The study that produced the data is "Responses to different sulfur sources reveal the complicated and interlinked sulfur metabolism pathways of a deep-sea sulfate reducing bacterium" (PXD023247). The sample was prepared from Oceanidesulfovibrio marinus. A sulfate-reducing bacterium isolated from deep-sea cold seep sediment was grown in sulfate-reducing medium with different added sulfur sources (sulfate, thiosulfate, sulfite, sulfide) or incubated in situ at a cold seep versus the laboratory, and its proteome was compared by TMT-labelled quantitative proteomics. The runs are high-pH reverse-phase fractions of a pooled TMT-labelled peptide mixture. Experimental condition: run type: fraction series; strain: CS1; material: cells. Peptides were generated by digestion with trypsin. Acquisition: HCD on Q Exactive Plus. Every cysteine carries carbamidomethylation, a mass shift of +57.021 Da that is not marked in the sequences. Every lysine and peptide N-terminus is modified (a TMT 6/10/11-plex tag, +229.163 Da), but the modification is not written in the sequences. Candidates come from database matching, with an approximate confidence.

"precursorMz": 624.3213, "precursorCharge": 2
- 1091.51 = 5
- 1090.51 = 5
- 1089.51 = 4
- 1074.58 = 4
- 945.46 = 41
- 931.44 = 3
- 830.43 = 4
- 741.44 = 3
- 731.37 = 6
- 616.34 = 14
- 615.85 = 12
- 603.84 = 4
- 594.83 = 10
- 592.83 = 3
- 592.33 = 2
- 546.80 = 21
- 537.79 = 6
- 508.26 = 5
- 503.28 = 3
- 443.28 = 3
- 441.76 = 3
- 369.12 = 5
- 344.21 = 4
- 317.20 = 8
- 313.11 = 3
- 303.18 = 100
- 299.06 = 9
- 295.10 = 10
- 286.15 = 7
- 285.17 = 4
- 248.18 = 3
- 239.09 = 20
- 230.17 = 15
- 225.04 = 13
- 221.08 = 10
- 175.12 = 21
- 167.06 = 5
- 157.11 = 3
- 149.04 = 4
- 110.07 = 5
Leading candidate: SWGGNVDQR, firm
Modifications: only the fixed ones
Elemental formula: C50[13C]4H83N16[15N]O17
Calculated mass: 1246.6257 Da
Matched intensity: 53%
Backbone bonds with an ion: 6 of 8
Precursor neutral mass: 1246.628 Da
Stretches of unproven order: G3-N5
Identified fragments:
y2: 303.18
b7: 945.46
y1: 175.12
intact tag: 230.17
b1: 317.20
y2-NH3: 286.15
b5: 731.37
y2-H2O: 285.17
b6: 830.43
y1-H2O: 157.11
b2: 503.28
y8: 931.44